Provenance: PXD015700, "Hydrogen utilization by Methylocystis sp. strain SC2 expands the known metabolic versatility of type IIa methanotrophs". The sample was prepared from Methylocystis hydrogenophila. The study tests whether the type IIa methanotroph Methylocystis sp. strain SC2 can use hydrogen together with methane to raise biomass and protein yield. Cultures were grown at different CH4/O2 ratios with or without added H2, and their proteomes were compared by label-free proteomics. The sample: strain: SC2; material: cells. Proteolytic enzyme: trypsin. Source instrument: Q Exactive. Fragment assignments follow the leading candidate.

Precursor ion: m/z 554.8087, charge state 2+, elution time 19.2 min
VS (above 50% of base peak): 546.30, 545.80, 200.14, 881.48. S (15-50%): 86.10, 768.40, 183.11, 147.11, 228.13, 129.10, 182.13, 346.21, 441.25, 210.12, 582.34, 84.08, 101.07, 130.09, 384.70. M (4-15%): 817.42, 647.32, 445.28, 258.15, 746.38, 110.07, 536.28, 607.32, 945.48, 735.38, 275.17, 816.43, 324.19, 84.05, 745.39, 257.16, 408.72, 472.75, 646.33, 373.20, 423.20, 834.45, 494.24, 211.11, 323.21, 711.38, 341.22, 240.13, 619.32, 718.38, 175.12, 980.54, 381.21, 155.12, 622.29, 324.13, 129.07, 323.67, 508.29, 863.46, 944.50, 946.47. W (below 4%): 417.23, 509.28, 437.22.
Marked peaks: no ion series assigned
Proposed peptides: no confident match
Precursor neutral mass: 1107.603 Da